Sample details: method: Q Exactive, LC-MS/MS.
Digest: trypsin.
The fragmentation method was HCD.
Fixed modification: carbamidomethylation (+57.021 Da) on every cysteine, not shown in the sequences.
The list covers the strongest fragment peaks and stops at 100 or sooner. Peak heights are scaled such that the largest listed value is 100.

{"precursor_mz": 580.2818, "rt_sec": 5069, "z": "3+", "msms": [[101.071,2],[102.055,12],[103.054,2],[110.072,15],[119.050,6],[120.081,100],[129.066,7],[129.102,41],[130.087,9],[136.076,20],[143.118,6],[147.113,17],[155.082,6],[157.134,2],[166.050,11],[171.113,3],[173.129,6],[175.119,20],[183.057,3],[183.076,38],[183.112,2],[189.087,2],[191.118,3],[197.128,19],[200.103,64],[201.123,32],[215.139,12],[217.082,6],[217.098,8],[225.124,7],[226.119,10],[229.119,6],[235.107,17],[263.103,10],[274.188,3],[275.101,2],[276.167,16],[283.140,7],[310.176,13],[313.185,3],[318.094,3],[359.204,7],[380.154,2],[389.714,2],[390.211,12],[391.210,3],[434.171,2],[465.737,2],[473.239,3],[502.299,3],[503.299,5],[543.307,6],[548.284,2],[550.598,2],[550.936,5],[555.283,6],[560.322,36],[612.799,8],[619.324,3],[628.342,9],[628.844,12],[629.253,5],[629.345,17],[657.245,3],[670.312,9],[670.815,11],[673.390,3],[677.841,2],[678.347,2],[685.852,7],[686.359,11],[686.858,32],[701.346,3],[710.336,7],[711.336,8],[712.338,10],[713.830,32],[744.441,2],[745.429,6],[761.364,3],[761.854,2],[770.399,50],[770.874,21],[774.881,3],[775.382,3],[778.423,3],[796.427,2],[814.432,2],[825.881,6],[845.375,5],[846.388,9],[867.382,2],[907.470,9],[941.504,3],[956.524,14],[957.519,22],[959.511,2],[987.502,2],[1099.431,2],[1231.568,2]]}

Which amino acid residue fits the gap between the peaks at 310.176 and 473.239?
Spacing 163.063 -> tyrosine (Y), residue mass 163.063.

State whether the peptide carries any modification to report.
Nope.

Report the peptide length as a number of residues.
Length: 15 residues.

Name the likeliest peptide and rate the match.
AQISDDTTHPISYYK
Conf.: almost certain
Lower-ranked matches: nothing close

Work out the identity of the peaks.
- 147.113: y1
- 310.176: y2
- 473.239: y3
- 770.399: y6
- 907.470: y7
- 555.283: y9²⁺
- 612.799: y10²⁺
- 670.312: y11²⁺
- 713.830: y12²⁺
- 200.103: b2
- 313.185: b3
- 129.102: y1-H2O
- 130.087: y1-NH3
- 761.364: y13-H2O²⁺
- 761.854: y13-NH3²⁺
- 825.881: y14-NH3²⁺
- 183.076: b2-NH3
- 318.094: internal SDD
- 101.071: Imm-Q
- 110.072: Imm-H
- 136.076: Imm-Y
- 670.815: y11²⁺ isotope

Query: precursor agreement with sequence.
Taking 580.2809 as the calculated m/z, the error equals +1.5 ppm.

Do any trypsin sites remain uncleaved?
No, none.

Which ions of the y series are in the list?
y1, y2, y3, y6, y7, y9, y10, y11 and y12.

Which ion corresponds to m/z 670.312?
m/z 670.312: y11²⁺, the last 11 residues (DDTTHPISYYK), charge 2+.